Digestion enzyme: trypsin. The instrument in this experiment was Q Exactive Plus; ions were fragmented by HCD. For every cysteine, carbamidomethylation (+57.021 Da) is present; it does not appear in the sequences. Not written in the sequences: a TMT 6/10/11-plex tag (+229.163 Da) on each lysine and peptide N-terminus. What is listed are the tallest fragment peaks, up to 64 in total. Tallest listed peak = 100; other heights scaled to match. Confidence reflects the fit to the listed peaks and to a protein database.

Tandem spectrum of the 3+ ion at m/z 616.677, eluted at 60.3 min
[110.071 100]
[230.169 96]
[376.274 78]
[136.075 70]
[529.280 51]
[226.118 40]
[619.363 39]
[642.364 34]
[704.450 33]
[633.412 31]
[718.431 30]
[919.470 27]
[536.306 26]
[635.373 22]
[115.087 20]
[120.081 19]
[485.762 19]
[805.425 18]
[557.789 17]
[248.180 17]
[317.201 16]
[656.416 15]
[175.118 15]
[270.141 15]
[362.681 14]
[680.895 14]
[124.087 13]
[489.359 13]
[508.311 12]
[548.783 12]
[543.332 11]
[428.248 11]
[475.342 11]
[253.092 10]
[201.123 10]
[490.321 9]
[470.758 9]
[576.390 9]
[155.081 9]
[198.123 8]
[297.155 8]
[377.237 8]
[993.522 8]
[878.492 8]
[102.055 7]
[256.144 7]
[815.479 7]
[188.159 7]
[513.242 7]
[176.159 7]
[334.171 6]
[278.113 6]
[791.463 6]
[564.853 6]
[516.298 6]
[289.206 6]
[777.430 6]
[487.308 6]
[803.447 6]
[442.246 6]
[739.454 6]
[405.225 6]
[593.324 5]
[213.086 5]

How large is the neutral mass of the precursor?
1847.009 Da, the result of (m/z minus 1.00728) times 3.

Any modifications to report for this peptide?
Nope.

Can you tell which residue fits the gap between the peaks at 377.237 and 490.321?
The residue mass of leucine or isoleucine (L/I) is 113.084, which matches the gap of 113.084.

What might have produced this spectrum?
FIEVHDSGVVCK, 0.90

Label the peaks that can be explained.
y1 376.274; y2 536.306; y3 635.373; y5 791.463; y6 878.492; y7 993.522; b1 377.237; b2 490.321; b3 619.363; b4 718.431; b5++ 428.248; b6++ 485.762; b7++ 529.280; b8++ 557.789; b8-H2O++ 548.783; Imm-E 102.055; Imm-H 110.071; Imm-F 120.081; whole tag 230.169

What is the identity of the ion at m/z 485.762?
m/z 485.762 represents b6++, namely the first 6 residues (FIEVHD), charge 2+.

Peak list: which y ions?
y1, y2, y3, y5, y6 and y7.

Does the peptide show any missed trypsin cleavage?
Count: 0.

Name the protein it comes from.
Schlafen family member 1 (Slfn1, Q9Z0I7), residues 283 to 294 (not unique: other genes encoding it, 1).